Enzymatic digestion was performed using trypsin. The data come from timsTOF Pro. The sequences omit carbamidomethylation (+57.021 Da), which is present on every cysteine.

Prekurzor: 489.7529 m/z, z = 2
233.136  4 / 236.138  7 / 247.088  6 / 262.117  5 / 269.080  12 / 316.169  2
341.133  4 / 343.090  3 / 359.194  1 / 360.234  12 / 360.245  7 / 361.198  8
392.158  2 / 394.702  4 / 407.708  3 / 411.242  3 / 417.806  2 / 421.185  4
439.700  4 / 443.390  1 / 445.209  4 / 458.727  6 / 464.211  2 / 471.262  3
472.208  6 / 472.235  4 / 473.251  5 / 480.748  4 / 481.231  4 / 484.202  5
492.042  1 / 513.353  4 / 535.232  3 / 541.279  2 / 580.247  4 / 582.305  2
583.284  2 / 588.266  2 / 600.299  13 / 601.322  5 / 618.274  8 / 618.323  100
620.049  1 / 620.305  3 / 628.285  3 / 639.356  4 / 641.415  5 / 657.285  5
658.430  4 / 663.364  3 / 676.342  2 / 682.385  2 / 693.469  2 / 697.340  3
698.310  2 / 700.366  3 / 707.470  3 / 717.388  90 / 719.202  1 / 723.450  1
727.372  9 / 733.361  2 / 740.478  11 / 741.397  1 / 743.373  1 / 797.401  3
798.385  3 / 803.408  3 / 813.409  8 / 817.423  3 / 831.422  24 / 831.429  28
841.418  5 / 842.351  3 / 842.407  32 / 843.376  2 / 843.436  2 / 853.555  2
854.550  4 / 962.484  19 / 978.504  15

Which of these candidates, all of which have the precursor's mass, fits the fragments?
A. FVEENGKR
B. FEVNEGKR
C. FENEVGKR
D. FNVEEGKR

Answer: D
Compare the matched b and y ions: 2 for A, 2 for B, 2 for C and 6 for D.

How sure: 95%
What each peak is: 236.138 is y(4)-H2O++, 262.117 is b(2)+, 359.194 is y(6)++, 360.234 is y(3)+, 407.708 is y(7)-NH3++, 471.262 is y(4)-H2O+, 480.748 is prec-H2O++, 481.231 is prec-NH3++, 600.299 is y(5)-H2O+, 618.323 is y(5)+, 700.366 is y(6)-NH3+, 717.388 is y(6)+, 813.409 is y(7)-H2O+, 831.429 is y(7)+